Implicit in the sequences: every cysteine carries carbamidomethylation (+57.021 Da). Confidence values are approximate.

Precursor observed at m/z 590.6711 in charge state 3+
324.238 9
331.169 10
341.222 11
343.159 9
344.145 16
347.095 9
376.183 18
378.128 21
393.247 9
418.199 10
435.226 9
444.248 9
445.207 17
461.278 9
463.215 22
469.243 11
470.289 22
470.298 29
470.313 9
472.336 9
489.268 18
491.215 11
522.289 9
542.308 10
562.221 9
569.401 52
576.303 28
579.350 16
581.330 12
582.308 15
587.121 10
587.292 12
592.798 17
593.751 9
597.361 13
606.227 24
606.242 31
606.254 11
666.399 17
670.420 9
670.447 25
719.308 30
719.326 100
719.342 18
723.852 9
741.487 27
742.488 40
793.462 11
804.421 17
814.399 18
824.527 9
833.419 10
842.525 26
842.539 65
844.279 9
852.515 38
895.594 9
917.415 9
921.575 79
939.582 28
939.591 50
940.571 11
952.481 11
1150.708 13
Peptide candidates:
#1 INDFLDIPTATPLIVK: probable, 90%
Mods: none; Molecular formula: C83H136N18O24; Precursor error: -3.4 ppm; Backbone bonds with an ion: 6 of 15; Organism: Chryseobacterium nematophagum; Precursor neutral mass: 1768.991 Da
What each peak is: b3 at 343.159 | y9^2+ at 470.298 | FLDI internal at 489.268 | DFLD internal at 491.215 | y5 at 569.401 | PTATPL internal at 581.330 | y6 at 670.447 | y7 at 741.487 | b7-NH3 at 814.399 | y8-H2O at 824.527 | y8 at 842.539 | y9-H2O at 921.575 | y9 at 939.591

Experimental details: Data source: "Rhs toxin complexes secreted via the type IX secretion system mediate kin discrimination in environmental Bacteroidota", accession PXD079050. The sample is from Chryseobacterium nematophagum. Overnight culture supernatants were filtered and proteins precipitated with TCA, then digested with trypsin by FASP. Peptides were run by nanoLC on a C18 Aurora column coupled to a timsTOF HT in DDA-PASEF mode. Sample details: material: culture supernatant (secreted proteins); genotype: wild type; time: overnight culture; extract: TCA precipitation. Protease: trypsin. The experiment used timsTOF HT as its mass spectrometer.